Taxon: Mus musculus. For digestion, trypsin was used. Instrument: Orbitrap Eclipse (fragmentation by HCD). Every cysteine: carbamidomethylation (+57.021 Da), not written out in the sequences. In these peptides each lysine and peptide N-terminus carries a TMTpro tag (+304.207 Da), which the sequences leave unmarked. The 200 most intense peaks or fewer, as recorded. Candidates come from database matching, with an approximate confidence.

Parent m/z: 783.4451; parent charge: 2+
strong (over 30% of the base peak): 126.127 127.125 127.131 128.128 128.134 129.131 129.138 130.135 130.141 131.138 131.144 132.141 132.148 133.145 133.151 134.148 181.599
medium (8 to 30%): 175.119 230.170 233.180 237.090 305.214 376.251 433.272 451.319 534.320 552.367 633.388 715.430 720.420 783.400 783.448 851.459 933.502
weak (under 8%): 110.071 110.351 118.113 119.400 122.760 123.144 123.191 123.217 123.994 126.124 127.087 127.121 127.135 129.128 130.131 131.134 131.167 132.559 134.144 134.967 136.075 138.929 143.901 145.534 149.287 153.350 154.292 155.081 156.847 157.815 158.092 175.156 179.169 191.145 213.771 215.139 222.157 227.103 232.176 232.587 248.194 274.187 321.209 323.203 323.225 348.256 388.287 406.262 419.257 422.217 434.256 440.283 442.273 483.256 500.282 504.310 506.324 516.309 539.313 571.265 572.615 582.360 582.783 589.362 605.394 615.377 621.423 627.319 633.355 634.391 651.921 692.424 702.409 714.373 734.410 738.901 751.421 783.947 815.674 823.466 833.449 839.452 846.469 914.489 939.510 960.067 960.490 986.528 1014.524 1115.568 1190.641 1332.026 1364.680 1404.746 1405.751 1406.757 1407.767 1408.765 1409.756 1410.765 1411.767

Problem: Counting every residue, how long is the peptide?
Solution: 9 amino acid residues.

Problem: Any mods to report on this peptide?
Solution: None to report.

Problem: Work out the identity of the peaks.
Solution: y1 (451.319), y2 (552.367), y3 (715.430), y4 (846.469), y5 (933.502), y8 (1190.641), b1 (376.251), b2 (433.272), b3 (534.320), b4 (633.388), b5 (720.420), b6 (851.459), b7 (1014.524), b8 (1115.568), b3-H2O (516.309), b4-H2O (615.377), b5-H2O (702.409), b6-H2O (833.449), a1 (348.256), a3 (506.324), a4 (605.394), a5 (692.424), a6 (823.466), a7 (986.528), prec 2+ (783.448), immonium Y (136.075), tag ion (305.214), reporter ion (126.124), reporter ion (126.127), reporter ion (127.121), reporter ion (127.125), reporter ion (127.131), reporter ion (127.135), reporter ion (128.128), reporter ion (128.134), reporter ion (129.128), reporter ion (129.131), reporter ion (129.138), reporter ion (130.131), reporter ion (130.135), reporter ion (130.141), reporter ion (131.134), reporter ion (131.138), reporter ion (131.144), reporter ion (132.141), reporter ion (132.148), reporter ion (133.145), reporter ion (133.151), reporter ion (134.144), reporter ion (134.148), b4 M+1 (634.391), prec 2+ M+1 (783.947)

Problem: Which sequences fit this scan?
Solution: AGTVSMYTK
Posterior probability: 0.99

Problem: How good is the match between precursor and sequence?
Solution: The error is -1.5 ppm, given a calculated m/z of 783.4463.